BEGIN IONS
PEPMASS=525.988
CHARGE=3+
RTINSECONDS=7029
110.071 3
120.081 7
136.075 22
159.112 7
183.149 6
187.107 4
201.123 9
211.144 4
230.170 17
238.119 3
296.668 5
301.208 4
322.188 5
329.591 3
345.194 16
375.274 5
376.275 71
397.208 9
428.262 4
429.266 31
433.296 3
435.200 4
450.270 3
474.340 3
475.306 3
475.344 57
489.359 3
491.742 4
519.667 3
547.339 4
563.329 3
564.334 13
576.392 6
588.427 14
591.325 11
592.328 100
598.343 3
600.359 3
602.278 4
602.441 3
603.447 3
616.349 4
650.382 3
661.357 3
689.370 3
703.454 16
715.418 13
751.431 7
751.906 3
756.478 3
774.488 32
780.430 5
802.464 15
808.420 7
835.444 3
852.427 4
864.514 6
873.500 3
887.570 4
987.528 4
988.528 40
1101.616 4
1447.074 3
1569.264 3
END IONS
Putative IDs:
- [TMT6plex]-AQYPIADLVK[TMT6plex] | 0.99
Elemental formula: C68[13C]8H124N14[15N]2O19
Source protein: proton-translocating NAD(P)(+) transhydrogenase (NNT, A0ABI7ZK95)
Species: Felis catus
Measured neutral mass: 1574.942 Da
Order not fixed by the main ion series: none
Peaks accounted for:
136.075,immonium Y
183.149,int(PI-CO)
211.144,int(PI)
230.170,cleaved tag
301.208,b1
376.275,y1
397.208,int(PIAD)
429.266,b2
475.344,y2
564.334,a3
588.427,y3
592.328,b3
703.454,y4
756.478,y5-H2O
774.488,y5
802.464,b5
873.500,b6
887.570,y6
988.528,b7
1101.616,b8

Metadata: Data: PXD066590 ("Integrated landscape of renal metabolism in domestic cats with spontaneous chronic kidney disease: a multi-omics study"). Sample: Felis catus. Sample conditions: material: kidney medulla. The proteins were cleaved with trypsin. The experiment used Orbitrap Fusion Lumos as its mass spectrometer.